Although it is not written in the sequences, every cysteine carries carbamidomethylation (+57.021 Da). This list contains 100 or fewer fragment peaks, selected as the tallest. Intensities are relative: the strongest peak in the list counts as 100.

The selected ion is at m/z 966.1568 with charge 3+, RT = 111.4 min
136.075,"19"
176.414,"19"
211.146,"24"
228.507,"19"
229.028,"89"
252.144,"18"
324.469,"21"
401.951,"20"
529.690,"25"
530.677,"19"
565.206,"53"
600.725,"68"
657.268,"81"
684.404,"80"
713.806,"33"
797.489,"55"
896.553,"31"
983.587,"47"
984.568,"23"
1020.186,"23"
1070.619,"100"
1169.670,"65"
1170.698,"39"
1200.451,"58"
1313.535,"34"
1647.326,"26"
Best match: CFGAM(ox)CSLDAAIISTLVSSVLPVELAR
Match probability: 90%
Chemical formula: C125H210N32O40S3; Precursor error: -2.0 ppm; Species: Homo sapiens; Precursor neutral mass: 2895.449 Da
Assigned peaks:
ion	m/z
y6	684.404
y7	797.489
y8	896.553
y9	983.587
y10	1070.619
b11	1200.451
b12	1313.535
LP internal	211.146

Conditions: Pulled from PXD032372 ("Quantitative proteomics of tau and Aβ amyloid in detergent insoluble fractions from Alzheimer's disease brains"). Taxonomy: Homo sapiens. Conditions of this sample: material: frontal cortex; clinical group: Alzheimer's disease. Protein cleavage by trypsin. MS2 spectra: HCD, acquired on Orbitrap Eclipse.